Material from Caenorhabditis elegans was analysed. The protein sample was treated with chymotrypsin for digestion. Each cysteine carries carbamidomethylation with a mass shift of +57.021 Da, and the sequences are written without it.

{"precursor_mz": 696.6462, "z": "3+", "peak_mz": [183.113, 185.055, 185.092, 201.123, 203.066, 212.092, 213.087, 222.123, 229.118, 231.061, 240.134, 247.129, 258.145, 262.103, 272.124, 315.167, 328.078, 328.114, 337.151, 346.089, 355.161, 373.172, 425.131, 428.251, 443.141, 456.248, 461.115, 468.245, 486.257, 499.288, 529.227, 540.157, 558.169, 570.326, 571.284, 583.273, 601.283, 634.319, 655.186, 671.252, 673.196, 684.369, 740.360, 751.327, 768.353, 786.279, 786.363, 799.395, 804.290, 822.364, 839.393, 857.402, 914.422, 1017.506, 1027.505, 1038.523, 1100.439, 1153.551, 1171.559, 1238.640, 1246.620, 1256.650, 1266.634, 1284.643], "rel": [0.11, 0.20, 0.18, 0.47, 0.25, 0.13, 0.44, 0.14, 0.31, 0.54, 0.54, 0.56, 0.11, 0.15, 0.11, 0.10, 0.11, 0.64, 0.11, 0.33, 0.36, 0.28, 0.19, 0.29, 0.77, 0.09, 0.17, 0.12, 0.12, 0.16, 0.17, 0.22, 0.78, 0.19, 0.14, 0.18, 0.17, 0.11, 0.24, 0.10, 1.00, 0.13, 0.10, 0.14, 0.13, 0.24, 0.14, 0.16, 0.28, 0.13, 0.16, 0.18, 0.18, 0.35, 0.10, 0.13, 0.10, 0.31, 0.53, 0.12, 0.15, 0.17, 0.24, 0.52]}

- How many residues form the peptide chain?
  The peptide is 19 residues long.

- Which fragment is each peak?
  y2-H2O 229.118; b2-H2O 240.134; y2 247.129; b2 258.145; int. KAD 315.167; int. PDD 328.114; int. DDD 346.089; b3-H2O 355.161; b3 373.172; int. KADL 428.251; int. PDDD 443.141; int. DDDD 461.115; b4-H2O 468.245; b4 486.257; int. PDDDD 558.169; b5-H2O 583.273; b5 601.283; int. PDDDDD 673.196; b7-H2O 768.353; y7-H2O 786.279; b7 786.363; y7 804.290; b8-H2O 839.393; b8 857.402; b10-H2O 1038.523; b11-H2O 1153.551; b11 1171.559; a12 1256.650; b12-H2O 1266.634; b12 1284.643

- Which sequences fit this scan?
  1) EKDLDNAAKADLPDDDDDL: 0.99